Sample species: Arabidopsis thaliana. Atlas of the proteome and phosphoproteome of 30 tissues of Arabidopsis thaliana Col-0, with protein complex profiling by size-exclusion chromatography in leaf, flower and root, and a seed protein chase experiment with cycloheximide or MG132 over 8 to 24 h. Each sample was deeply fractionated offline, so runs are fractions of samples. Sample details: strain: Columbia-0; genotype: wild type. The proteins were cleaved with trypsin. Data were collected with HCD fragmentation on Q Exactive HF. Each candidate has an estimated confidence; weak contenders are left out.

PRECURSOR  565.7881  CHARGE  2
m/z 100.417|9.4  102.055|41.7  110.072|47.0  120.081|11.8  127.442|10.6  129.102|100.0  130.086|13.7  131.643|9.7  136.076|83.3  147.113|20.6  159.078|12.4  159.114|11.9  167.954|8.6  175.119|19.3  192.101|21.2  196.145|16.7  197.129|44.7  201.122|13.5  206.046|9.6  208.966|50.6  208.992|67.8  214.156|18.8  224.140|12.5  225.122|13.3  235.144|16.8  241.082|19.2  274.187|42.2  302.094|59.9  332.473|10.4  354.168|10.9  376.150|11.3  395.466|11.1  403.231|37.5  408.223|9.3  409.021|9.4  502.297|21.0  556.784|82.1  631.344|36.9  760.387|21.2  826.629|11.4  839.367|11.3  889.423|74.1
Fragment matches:
- precursor-18^2+, 556.784
- y7, 889.423
- y2, 274.187
- imm(E), 102.055
- y3, 403.231
- y5, 631.344
- y6, 760.387
- y4, 502.297
- y1, 175.119
- a2, 214.156
- b2-17, 225.122
- b2-18, 224.140
- b7-18, 839.367
- b3-17, 354.168
Best candidate: QLEEEVEVR (confidence 0.99)
PTMs: none
Formula: C47H79N13O19
Theoretical neutral mass: 1129.5615 Da
Precursor mass error: +0.1 ppm
Explained intensity: 38%
Precursor neutral mass: 1129.562 Da